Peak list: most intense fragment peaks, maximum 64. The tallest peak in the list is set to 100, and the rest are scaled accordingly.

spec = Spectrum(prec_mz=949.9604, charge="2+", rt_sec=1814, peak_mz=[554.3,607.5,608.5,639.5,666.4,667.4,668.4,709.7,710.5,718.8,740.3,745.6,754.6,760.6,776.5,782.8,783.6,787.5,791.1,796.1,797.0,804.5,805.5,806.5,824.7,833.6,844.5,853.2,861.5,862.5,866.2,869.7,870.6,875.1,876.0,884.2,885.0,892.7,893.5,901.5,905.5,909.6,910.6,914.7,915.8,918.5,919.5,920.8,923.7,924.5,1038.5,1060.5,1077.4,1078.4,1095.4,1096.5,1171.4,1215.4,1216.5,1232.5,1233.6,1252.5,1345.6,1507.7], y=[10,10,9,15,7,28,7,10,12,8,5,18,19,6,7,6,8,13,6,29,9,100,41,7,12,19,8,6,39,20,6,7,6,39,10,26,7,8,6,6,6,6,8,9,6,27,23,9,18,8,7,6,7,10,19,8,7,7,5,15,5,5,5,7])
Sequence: RVLGQLHGGPSSC(cam)SATGTN
Probability: 99%
Elemental formula: C76H127N27O28S | Theoretical neutral mass: 1897.9065 Da | Precursor mass error: -0.1 ppm | Intensity explained: 59% | Backbone bonds with an ion: 7 of 18 | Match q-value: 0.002 | Protein match: Protease 1 (P15636) | Position in protein: 409-427 | Peptide ends: one end was not made by the enzyme | Order not shown by the fragments: R1-Q5, P10-A15, T16-T18
What each peak is:
m/z 554.3: b5
m/z 639.5: a6
m/z 667.4: b6
m/z 668.4: b6 isotope
m/z 776.5: a7
m/z 787.5: b7-NH3
m/z 804.5: b7
m/z 805.5: b7 isotope
m/z 833.6: a8
m/z 844.5: b8-NH3
m/z 861.5: b8
m/z 862.5: b8 isotope
m/z 875.1: b18-H2O++
m/z 884.2: b18++
m/z 901.5: b9-NH3
m/z 918.5: b9
m/z 1038.5: y11
m/z 1077.4: y12-H2O
m/z 1078.4: y12-NH3
m/z 1095.4: y12
m/z 1096.5: y12 isotope
m/z 1215.4: y13-NH3
m/z 1216.5: y13-NH3 isotope
m/z 1232.5: y13
m/z 1233.6: y13 isotope
m/z 1345.6: y14
m/z 1507.7: b15

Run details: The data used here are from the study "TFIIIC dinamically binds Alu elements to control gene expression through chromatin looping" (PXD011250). Derived from Homo sapiens. Experimental condition: extract: chromatin immunoprecipitation, on-bead tryptic digest. Proteolytic enzyme: trypsin. How were the spectra acquired? On LTQ Orbitrap Velos, using CID. Fragment m/z values are accurate only to about 0.5.